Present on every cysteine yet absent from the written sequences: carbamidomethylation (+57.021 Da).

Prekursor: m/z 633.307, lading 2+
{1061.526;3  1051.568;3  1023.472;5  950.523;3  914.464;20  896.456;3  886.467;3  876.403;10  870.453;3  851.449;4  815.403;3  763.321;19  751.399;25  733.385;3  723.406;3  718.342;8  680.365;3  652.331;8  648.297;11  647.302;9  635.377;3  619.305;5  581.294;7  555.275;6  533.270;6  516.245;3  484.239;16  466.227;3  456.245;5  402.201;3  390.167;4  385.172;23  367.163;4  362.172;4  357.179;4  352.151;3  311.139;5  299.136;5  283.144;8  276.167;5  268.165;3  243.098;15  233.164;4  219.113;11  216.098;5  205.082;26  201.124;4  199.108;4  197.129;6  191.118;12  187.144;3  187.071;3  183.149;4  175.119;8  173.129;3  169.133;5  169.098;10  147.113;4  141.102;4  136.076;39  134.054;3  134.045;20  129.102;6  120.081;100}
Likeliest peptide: APVPTGEVYFAD [99%]
Modified residues: none
Theoretical neutral mass: 1264.5976 Da
Share of listed intensity explained: 67%
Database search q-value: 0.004
Species: Homo sapiens
Neutral mass: 1264.599 Da
Termini: one end was not made by the enzyme
Annotated peaks: immonium F 120.081, y1 134.045, immonium Y 136.076, a2 141.102, b2 169.098, internal-PV-CO 169.133, y2-H2O 187.071, internal-FA-CO 191.118, internal-PV 197.129, internal-PT 199.108, y2 205.082, internal-FA 219.113, b3 268.165, internal-YF-CO 283.144, internal-YF 311.139, y3 352.151, internal-PTGE 385.172, internal-PTGEV 484.239, internal-PVPTGE 581.294, internal-PTGEVY 647.302, b7 652.331, a8 723.406, b8-H2O 733.385, b8 751.399, a9 886.467, b9-H2O 896.456, b9 914.464, b10 1061.526

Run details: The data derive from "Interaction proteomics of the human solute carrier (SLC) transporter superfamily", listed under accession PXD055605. Taxonomy: Homo sapiens. The enzyme used for digestion was trypsin. Data were collected with HCD fragmentation on Q Exactive.